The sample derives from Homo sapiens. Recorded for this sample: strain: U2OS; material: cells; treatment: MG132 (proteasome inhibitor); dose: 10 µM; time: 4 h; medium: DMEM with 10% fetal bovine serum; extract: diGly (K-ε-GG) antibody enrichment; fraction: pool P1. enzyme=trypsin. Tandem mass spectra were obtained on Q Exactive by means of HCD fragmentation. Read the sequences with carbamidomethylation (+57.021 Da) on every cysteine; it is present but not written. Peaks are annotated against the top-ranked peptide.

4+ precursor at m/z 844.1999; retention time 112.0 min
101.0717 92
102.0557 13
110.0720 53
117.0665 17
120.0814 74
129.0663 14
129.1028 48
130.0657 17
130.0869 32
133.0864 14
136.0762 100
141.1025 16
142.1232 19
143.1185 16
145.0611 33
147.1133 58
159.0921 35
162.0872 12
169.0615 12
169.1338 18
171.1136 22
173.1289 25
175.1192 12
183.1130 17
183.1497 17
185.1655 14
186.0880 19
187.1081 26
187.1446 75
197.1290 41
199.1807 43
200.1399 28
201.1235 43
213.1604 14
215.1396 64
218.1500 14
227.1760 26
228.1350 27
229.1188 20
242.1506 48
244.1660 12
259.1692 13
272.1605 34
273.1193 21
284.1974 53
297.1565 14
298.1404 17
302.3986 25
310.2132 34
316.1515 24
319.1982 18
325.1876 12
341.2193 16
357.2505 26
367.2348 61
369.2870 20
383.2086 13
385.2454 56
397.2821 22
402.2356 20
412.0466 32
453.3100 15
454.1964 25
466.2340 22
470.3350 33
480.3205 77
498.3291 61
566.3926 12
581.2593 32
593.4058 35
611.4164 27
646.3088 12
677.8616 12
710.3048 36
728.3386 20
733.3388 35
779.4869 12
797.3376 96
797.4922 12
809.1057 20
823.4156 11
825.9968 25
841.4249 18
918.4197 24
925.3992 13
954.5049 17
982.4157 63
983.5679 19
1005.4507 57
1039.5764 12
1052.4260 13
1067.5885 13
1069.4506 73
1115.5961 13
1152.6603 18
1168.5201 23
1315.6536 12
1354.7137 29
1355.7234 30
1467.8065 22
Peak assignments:
147.1133	y1
218.1500	y2
319.1982	y3
466.2340	y4
581.2593	y5
710.3048	y6
797.3376	y7
925.3992	y8
982.4157	y9
1069.4506	y10
1168.5201	y11
215.1396	b2
385.2454	b4
498.3291	b5
611.4164	b6
797.4922	b7
129.1028	y1-H2O
130.0869	y1-NH3
200.1399	y2-H2O
201.1235	y2-NH3
402.2356	y4-CH4SO
646.3088	y6-CH4SO
733.3388	y7-CH4SO
454.1964	y8-H2O^2
1005.4507	y10-CH4SO
1052.4260	y10-NH3
918.4197	y17-NH3^2
197.1290	b2-H2O
310.2132	b3-H2O
367.2348	b4-H2O
480.3205	b5-H2O
593.4058	b6-H2O
779.4869	b7-H2O
187.1446	a2
357.2505	a4
470.3350	a5
117.0665	int. SG-CO
143.1185	int. LG-CO
145.0611	int. SG
171.1136	int. LG
186.0880	int. GQ
187.1081	int. VS
199.1807	int. LI-CO
227.1760	int. LI
228.1350	int. QV
229.1188	int. DI
242.1506	int. QI
272.1605	int. TLG
273.1193	int. SGQ
284.1974	int. LGL
298.1404	int. ISD-H2O
316.1515	int. ISD
341.2193	int. IQV
397.2821	int. LGLI
101.0717	imm(Q)
102.0557	imm(E)
110.0720	imm(H)
120.0814	imm(F)
159.0921	imm(W)
Call: LTLGLIWTIILHFQISDIQVSGQSEDM[+15.9949]TAK
How sure: confident, 99%
Competing matches: -
Mods: oxidation on M27 | Mass error: +1.9 ppm | Bond coverage: 16 of 29 | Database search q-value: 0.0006 | Protein's organism: Homo sapiens